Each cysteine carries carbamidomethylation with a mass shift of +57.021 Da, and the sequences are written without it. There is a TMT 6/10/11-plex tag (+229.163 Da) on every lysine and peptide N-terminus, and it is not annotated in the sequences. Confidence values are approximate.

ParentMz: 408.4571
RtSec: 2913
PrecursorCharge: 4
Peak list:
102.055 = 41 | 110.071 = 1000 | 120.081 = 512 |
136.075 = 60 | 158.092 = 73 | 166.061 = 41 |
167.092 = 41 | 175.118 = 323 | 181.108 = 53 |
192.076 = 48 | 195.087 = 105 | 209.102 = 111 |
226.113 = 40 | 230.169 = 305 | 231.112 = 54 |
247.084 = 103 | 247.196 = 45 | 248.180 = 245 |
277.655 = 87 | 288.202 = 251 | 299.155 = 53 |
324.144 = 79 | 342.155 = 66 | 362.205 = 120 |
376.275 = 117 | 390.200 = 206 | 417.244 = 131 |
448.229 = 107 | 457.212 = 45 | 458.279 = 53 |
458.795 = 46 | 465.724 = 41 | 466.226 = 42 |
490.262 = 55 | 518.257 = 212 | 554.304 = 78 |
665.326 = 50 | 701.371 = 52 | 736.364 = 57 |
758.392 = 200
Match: CQFAHGFHELR
Probability: 0.99
Modifications: only the fixed ones
Chemical formula: C70[13C]4H108N21[15N]O18S
Calculated monoisotopic mass: 1629.8037 Da
Error: -2.7 ppm
Intensity explained: 83%
Cleavages seen: 10 of 10
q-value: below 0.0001
Protein match: mRNA decay activator protein ZFP36L2 (Zfp36l2, P23949)
Position in protein: 176-186
Taxon: Mus musculus
Observed mass: 1629.799 Da
Residues the ladder does not order: none
Fragment assignments:
102.055,imm. E
110.071,imm. H
120.081,imm. F
158.092,y1-NH3
167.092,int HG-CO
175.118,y1
181.108,int AH-CO
195.087,int HG
209.102,int AH
230.169,intact tag
277.655,y4²⁺
288.202,y2
299.155,y7³⁺
342.155,int HGF
362.205,a1
390.200,b1
417.244,y3
448.229,y7²⁺
457.212,b6-NH3²⁺
465.724,b6²⁺
466.226,b6²⁺ 13C
490.262,a2
518.257,b2
554.304,y4
665.326,b3
701.371,y5
736.364,b4
758.392,y6

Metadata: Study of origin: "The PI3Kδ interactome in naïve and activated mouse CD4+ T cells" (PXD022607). Species sampled: Mus musculus. Experimental condition: material: CD4+ T cell blasts; extract: streptavidin affinity purification; mixed: p110δ-AviTag vs control pull-down, unstimulated vs TCR-stimulated. The peptides come from proteins digested with trypsin. Instrument: Q Exactive Plus (fragmentation by HCD).